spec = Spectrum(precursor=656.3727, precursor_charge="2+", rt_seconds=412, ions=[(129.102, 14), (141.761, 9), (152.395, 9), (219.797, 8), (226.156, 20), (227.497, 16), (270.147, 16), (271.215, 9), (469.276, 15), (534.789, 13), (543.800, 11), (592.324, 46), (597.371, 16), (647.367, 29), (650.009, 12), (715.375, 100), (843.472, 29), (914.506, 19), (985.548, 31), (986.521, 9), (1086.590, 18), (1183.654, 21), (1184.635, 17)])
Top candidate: KPTAAKPTSSAPR - confident, 99%
PTMs: none
Theoretical neutral mass: 1310.7306 Da
Error: +0.2 ppm
Explained intensity: 79%
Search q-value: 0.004
Protein: Microtubule-associated protein 4 (MAP4, P36225)
Protein positions: 853-865
Order taken from the database: P7-R13
Matched peaks:
m/z 715.375: y7+
m/z 843.472: y8+ +K
m/z 914.506: y9+ +A
m/z 985.548: y10+ +A
m/z 1086.590: y11+ +T
m/z 543.800: y11++
m/z 1183.654: y12+ +P
m/z 592.324: y12++
m/z 226.156: b2+ +KP
m/z 469.276: b5+ +TAA
m/z 597.371: b6+ +K
m/z 534.789: y11-H2O++
m/z 647.367: precursor-H2O++
m/z 270.147: int(PTA)

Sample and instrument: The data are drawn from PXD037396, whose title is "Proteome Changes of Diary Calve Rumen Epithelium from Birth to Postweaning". The biological source of the sample is Bos taurus. Digestion: trypsin. These are HCD spectra acquired on Q Exactive HF.